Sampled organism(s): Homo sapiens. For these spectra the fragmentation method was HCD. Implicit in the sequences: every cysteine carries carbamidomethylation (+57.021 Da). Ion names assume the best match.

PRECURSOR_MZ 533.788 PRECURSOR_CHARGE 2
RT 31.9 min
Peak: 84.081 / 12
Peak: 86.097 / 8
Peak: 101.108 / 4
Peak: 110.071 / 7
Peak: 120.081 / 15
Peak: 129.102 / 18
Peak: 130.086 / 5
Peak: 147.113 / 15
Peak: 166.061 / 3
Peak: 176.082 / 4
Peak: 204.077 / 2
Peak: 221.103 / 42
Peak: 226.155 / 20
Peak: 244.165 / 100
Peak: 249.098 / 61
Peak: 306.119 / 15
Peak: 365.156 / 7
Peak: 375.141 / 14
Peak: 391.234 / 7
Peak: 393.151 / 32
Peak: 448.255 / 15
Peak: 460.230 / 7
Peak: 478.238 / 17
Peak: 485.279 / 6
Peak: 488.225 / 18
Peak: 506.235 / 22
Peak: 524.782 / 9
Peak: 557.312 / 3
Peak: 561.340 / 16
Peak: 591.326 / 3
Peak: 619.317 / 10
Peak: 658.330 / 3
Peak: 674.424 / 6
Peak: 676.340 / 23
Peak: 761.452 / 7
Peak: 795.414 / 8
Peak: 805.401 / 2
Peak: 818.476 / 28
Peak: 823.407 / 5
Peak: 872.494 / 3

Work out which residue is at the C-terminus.
It is lysine (K).

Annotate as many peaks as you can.
* 147.113 = y1 +K
* 244.165 = y2 +P
* 391.234 = y3 +F
* 448.255 = y4 +G
* 561.340 = y5 +L
* 674.424 = y6 +I
* 761.452 = y7 +S
* 818.476 = y8 +G
* 249.098 = b2 +[-17.0265]-QH
* 306.119 = b3 +G
* 393.151 = b4 +S
* 506.235 = b5 +I
* 619.317 = b6 +L
* 676.340 = b7 +G
* 823.407 = b8 +F
* 129.102 = y1-18
* 130.086 = y1-17
* 226.155 = y2-18
* 375.141 = b4-18
* 488.225 = b5-18
* 658.330 = b7-18
* 805.401 = b8-18
* 221.103 = a2
* 365.156 = a4
* 478.238 = a5
* 591.326 = a6
* 795.414 = a8
* 524.782 = p-18^2
* 84.081 = imm. K-17
* 86.097 = imm. L/I
* 101.108 = imm. K
* 110.071 = imm. H
* 120.081 = imm. F

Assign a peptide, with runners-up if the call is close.
[-17.0265]-QHGSILGFPK
Confidence: 99%
Other candidates: -

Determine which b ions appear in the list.
b2, b3, b4, b5, b6, b7 and b8.

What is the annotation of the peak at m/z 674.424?
The peak at m/z 674.424 is y6: the last 6 residues (ILGFPK), charge 1+.

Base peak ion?
The m/z 244.165 peak is y2, meaning the last 2 residues (PK), charge 1+.

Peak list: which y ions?
y1, y2, y3, y4, y5, y6, y7 and y8.